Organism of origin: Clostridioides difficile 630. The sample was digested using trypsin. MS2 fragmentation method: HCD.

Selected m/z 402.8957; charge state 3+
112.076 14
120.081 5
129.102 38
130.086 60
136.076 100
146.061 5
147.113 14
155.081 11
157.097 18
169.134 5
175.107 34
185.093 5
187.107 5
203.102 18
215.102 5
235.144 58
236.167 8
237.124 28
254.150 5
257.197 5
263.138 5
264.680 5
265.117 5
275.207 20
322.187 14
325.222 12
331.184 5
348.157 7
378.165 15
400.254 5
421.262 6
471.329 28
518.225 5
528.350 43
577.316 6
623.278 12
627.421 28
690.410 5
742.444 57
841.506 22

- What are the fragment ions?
  y1 at 147.113, y2 at 275.207, y4 at 471.329, y4^2+ at 236.167, y5 at 528.350, y5^2+ at 264.680, y6 at 627.421, y7 at 742.444, y8 at 841.506, y8^2+ at 421.262, b2 at 203.102, y1-H2O at 129.102, y1-NH3 at 130.086, y2-H2O at 257.197, b2-H2O at 185.093, b3-H2O at 348.157, a2 at 175.107, internal GP at 155.081, internal VG at 157.097, internal VD-CO at 187.107, internal VD at 215.102, internal YV-CO at 235.144, internal TY-CO at 237.124, internal VGP at 254.150, internal YV at 263.138, internal TY at 265.117, internal PVK at 325.222, internal YVD at 378.165, imm(Y) at 136.076

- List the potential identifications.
  TTYVDVGPVKK
Match probability: 0.99

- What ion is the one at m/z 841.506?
  The peak at m/z 841.506 is the ion y8, which here means the last 8 residues (VDVGPVKK), charge 1+.

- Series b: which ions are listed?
  b2.

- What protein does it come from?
  ABC-type transport system, permease (CD630_15270, Q18C46), residues 121 to 131.

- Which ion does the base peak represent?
  m/z 136.076 = imm(Y); the immonium ion of tyrosine.